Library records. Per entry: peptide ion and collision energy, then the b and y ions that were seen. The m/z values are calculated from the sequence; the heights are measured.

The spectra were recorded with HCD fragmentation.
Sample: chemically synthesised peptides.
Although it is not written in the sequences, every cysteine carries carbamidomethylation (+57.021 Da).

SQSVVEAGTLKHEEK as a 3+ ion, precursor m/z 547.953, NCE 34
147.113 0.22 <y1>
216.098 1.00 <b2>
271.632 0.02 <y4^2+>
276.155 0.24 <y2>
303.130 0.15 <b3>
392.222 0.02 <y6^2+>
405.198 0.12 <y3>
442.745 0.02 <y7^2+>
471.256 0.11 <y8^2+>
506.775 0.33 <y9^2+>
542.257 0.50 <y4>
571.296 0.41 <y10^2+>
620.830 0.83 <y11^2+>
670.352 0.45 <y5>
713.880 0.68 <y13^2+>
783.436 0.13 <y6>
884.484 0.14 <y7>
941.505 0.51 <y8>
1012.542 0.53 <y9>
1141.585 0.41 <y10>
1240.653 0.19 <y11>

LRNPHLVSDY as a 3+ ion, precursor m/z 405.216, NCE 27
182.081 0.54 <y1>
270.192 0.02 <b2>
297.108 0.05 <y2>
309.677 0.75 <b5^2+>
366.219 1.00 <b6^2+>
384.235 0.05 <b3>
415.753 0.51 <b7^2+>
459.269 0.23 <b8^2+>
481.288 0.03 <b4>
516.783 0.98 <b9^2+>
618.347 0.46 <b5>
731.431 0.08 <b6>

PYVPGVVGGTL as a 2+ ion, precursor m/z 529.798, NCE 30
132.102 0.39 <y1>
233.150 0.25 <y2>
261.123 1.00 <b2>
290.171 0.04 <y3>
347.193 0.04 <y4>
360.192 0.47 <b3>
446.261 0.19 <y5>
514.266 0.14 <b5>
613.334 0.46 <b6>
699.404 0.28 <y8>
712.403 0.12 <b7>
798.472 0.05 <y9>
826.446 0.08 <b9>
927.493 0.07 <b10>

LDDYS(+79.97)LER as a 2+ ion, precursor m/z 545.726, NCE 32
175.119 0.89 <y1>
229.118 1.00 <b2>
304.162 0.34 <y2>
344.145 0.39 <b3>
417.246 0.34 <y3>
584.244 0.21 <y4>
862.334 0.68 <y6>
977.361 0.78 <y7>

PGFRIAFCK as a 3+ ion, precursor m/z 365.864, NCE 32
147.113 0.58 <y1>
155.081 0.13 <b2>
229.629 0.17 <b4^2+>
286.171 0.07 <b5^2+>
302.150 0.02 <b3>
307.143 0.75 <y2>
321.690 0.29 <b6^2+>
395.224 0.06 <b7^2+>
454.212 0.15 <y3>
458.251 0.13 <b4>
471.255 0.12 <y7^2+>
499.766 1.00 <y8^2+>
525.249 0.15 <y4>
571.335 0.05 <b5>
638.333 0.10 <y5>
642.372 0.32 <b6>
789.441 0.12 <b7>
794.434 0.04 <y6>

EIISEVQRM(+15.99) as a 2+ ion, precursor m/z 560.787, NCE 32
166.053 0.11 <y1>
243.134 0.49 <b2>
322.154 0.12 <y2>
356.218 0.04 <b3>
383.182 0.02 <y6^2+>
439.724 0.02 <y7^2+>
443.250 0.02 <b4>
450.213 0.24 <y3>
549.281 0.39 <y4>
572.293 0.02 <b5>
678.324 0.29 <y5>
765.356 1.00 <y6>
878.440 0.46 <y7>
955.521 0.02 <b8>

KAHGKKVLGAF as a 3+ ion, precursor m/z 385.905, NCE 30
166.086 1.00 <y1>
200.139 0.03 <b2>
237.123 0.09 <y2>
325.708 0.03 <b6^2+>
337.198 0.05 <b3>
375.243 0.03 <b7^2+>
394.220 0.03 <b4>
460.295 0.04 <b9^2+>
478.787 0.05 <y9^2+>
495.814 0.14 <b10^2+>
514.306 0.04 <y10^2+>
522.315 0.02 <b5>
634.392 0.01 <y6>
650.410 0.02 <b6>
749.478 0.01 <b7>